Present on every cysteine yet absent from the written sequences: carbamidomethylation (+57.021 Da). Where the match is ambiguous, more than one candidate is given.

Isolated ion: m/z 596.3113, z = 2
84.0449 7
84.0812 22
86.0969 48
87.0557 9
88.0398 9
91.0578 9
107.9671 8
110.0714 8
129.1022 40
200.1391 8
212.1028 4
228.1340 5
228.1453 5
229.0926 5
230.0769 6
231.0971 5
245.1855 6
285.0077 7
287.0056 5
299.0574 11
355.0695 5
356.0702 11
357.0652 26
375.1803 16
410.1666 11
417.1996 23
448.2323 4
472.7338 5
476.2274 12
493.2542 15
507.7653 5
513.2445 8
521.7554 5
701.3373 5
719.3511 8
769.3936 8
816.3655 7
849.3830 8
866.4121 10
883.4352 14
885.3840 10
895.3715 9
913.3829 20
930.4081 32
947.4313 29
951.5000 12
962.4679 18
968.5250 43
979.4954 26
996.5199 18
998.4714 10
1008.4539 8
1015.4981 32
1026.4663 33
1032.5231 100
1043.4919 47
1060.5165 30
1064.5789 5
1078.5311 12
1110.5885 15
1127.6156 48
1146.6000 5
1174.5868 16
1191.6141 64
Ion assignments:
y2: 245.1855
b2: 228.1453
b3: 375.1803
b4: 476.2274
b6: 719.3511
b7^2: 417.1996
b8: 947.4313
b9: 1060.5165
b6-H2O: 701.3373
b7-CH4SO: 769.3936
b7-NH3: 816.3655
b8-CH4SO: 883.4352
b8-NH3: 930.4081
b9-CH4SO: 996.5199
b9-NH3: 1043.4919
b9-H2O^2: 521.7554
a4: 448.2323
a9: 1032.5231
parent: 1191.6141
imm(K-NH3): 84.0812
imm(L/I): 86.0969
imm(N): 87.0557
imm(D): 88.0398
Candidate sequences: {"RAM[Oxidation]TKDNNLL": "99%"}
Modified residues: oxidation on M3 | Calculated mass: 1190.6078 Da | Precursor error: +0.2 ppm | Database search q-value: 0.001 | Neutral mass: 1190.608 Da | Cleavage: one end was not made by the enzyme

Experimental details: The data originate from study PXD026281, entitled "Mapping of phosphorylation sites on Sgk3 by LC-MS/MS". Sample organism: Homo sapiens. Sample details: strain: HEK 293T cells (expression host); material: purified recombinant Sgk3 protein; extract: GluC digest. Enzyme used for proteolysis: Glu-C. For these measurements the instrument was Q Exactive. Fragment peaks have been charge-reduced to 1+ wherever their charge could be determined.